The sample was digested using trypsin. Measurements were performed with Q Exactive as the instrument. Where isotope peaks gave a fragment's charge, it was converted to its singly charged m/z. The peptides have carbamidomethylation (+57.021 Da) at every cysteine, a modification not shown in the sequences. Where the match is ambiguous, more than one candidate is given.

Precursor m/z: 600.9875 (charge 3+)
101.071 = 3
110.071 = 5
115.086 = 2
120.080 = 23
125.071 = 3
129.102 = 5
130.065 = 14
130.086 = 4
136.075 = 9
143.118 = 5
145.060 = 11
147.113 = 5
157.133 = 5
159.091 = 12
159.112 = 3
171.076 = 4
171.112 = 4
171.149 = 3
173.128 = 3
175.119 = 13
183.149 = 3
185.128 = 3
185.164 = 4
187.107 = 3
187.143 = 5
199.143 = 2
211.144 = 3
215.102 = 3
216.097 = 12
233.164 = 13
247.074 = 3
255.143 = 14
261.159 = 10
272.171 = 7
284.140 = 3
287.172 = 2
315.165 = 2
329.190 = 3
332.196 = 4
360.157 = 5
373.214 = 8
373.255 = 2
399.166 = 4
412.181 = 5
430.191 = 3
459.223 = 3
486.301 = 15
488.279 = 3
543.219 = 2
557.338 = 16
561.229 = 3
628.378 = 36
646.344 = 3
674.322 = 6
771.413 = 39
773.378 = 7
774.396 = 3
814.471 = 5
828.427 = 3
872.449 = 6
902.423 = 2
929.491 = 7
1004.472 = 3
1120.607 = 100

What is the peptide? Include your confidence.
SGAVDMIVVDSVAALTPR
Posterior probability: 99%
Alternative assignments: none found

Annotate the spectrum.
{"b2": 145.060, "y1": 175.119, "b3": 216.097, "y2-NH3": 255.143, "y2": 272.171, "a4": 287.172, "b4": 315.165, "int DMI": 360.157, "y3": 373.214, "b5-H2O": 412.181, "b5": 430.191, "int VDMI": 459.223, "y4": 486.301, "b6-H2O": 543.219, "y5": 557.338, "b6": 561.229, "y6": 628.378, "b7": 674.322, "b8": 773.378, "y8": 814.471, "b9": 872.449, "y9": 929.491}

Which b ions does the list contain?
b2, b3, b4, b5, b6, b7, b8 and b9.

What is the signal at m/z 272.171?
The ion y2 accounts for m/z 272.171: the last 2 residues (PR), charge 1+.

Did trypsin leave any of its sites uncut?
Missed cleavages: none.

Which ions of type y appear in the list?
y1, y2, y3, y4, y5, y6, y8 and y9.